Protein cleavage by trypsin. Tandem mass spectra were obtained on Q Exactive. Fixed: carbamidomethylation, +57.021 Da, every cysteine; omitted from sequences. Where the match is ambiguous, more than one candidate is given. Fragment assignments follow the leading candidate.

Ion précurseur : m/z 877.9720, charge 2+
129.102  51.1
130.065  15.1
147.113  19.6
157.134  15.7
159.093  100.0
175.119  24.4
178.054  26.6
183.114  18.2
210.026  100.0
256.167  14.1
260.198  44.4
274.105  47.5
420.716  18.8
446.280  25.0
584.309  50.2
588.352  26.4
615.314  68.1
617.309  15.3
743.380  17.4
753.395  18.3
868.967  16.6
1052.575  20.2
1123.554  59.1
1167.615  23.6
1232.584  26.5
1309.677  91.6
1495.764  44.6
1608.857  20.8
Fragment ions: 147.113 y1, 260.198 y2, 446.280 y3, 588.352 y5, 615.314 b5, 743.380 b6, 420.716 b7++, 1052.575 b9, 1167.615 b10, 584.309 b10++, 1309.677 b12, 1495.764 b13, 1608.857 b14, 129.102 y1-H2O, 868.967 p-H2O++, 159.093 immonium W
Top candidate: ERLTDQPLVDAAWLK [0.99]
Modifications: none
Error: -3.9 ppm
Matched intensity: 63%
Bonds covered: 8 of 14
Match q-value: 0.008
Order not shown by the fragments: E1-D5, L8-V9